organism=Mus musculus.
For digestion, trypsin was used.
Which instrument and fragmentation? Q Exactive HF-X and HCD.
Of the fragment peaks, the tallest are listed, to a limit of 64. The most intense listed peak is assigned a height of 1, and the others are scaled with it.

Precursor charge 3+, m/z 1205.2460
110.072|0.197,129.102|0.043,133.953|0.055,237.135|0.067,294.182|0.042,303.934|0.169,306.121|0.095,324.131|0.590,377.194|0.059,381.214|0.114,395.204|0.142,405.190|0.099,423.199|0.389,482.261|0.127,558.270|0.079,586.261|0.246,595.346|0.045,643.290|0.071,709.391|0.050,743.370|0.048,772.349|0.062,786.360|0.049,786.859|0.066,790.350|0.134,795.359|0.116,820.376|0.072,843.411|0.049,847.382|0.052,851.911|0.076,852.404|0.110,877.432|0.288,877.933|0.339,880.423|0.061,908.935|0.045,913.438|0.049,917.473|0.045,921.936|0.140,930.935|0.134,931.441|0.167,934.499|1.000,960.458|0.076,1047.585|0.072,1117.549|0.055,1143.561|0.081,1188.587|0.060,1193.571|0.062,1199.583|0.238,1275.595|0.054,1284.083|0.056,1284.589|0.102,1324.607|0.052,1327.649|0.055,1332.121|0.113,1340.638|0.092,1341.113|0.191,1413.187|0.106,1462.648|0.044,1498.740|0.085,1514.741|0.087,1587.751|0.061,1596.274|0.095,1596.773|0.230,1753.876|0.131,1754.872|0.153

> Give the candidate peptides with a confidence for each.
EGHVYGFGLSNYHQLGTPGTGSC[+57.0215]FIPQNLTSFK
Reliability: 99%

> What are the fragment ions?
110.072 -> imm(H); 129.102 -> y1-H2O; 237.135 -> internal-HV; 294.182 -> y2; 306.121 -> b3-H2O; 324.131 -> b3; 381.214 -> y3; 395.204 -> a4; 405.190 -> b4-H2O; 423.199 -> b4; 482.261 -> y4; 558.270 -> a5; 586.261 -> b5; 595.346 -> y5; 643.290 -> b6; 709.391 -> y6; 772.349 -> b7-H2O; 786.360 -> b14-H2O^2; 786.859 -> b14-NH3^2; 790.350 -> b7; 795.359 -> b14^2; 847.382 -> b8; 851.911 -> b15^2; 877.432 -> y16^2; 877.933 -> y16^2 13C; 880.423 -> b16^2; 917.473 -> y8-NH3; 921.936 -> b17-H2O^2; 930.935 -> b17^2; 931.441 -> b17^2 13C; 934.499 -> y8; 960.458 -> b9; 1047.585 -> y9; 1199.583 -> precursor-NH3^3; 1275.595 -> y23-NH3^2; 1284.083 -> b24^2; 1284.589 -> b24^2 13C; 1324.607 -> b12; 1327.649 -> y24^2; 1332.121 -> b25-NH3^2; 1340.638 -> b25^2; 1498.740 -> y13; 1514.741 -> y28^2; 1587.751 -> y29-NH3^2; 1596.274 -> y29^2; 1596.773 -> y29^2 13C; 1753.876 -> y16; 1754.872 -> y16 13C

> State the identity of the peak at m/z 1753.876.
m/z 1753.876 represents y16, namely the last 16 residues (PGTGSCFIPQNLTSFK), charge 1+.

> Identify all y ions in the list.
y2, y3, y4, y5, y6, y8, y9, y13, y16, y24, y28 and y29.